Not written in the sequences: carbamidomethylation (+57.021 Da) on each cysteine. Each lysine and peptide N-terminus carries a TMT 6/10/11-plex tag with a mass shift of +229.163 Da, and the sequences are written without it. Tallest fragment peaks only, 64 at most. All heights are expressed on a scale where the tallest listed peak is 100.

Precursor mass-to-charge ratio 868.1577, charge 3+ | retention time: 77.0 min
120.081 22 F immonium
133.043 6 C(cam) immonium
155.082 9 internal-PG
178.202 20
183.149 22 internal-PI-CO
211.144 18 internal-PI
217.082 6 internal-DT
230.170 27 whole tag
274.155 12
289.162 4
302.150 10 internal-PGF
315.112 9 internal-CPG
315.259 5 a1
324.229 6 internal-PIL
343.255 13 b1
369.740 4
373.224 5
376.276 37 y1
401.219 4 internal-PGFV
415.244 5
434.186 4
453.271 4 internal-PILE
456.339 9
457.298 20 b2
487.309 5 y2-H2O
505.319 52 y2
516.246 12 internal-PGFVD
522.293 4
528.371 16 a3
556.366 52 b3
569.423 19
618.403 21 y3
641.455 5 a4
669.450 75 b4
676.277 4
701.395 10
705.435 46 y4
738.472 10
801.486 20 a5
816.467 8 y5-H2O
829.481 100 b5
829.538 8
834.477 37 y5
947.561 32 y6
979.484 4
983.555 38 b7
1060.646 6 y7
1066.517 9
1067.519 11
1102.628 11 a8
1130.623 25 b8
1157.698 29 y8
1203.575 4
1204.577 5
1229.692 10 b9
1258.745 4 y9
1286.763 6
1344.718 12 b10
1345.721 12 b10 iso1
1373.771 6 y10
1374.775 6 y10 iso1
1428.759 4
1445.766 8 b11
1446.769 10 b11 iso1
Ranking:
- LNVICPGFVDTPILESIEK, probability 99%
Elemental formula: C113[13C]8H198N24[15N]2O34S; Error: +0.7 ppm; Explained intensity: 84%; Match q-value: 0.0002; From protein: 15-hydroxyprostaglandin dehydrogenase [NAD(+)] (Hpgd, Q8VCC1); Position in protein: 178-196; Precursor neutral mass: 2601.451 Da
Apparently also in the isolation window: LILPYVELDLHSYDLGIENR, charge 3, m/z 867.81; its peaks: y2 = 289.162, b2 = 456.339, b3 = 569.423, y6 = 701.395, b5 = 829.538, y8 = 979.484, y9 = 1066.517, y10 = 1203.575

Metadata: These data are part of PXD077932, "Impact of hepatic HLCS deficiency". Species sampled: Mus musculus. The sample: run type: fraction series; material: liver; genotype: Hlcs floxed; time: 24 h fasted; tmt mix: eGFP-injected control and iCre-injected Hlcs liver knockout; fraction: 10. Protease used: trypsin. Fragmentation by HCD; spectra measured on Orbitrap Fusion Lumos.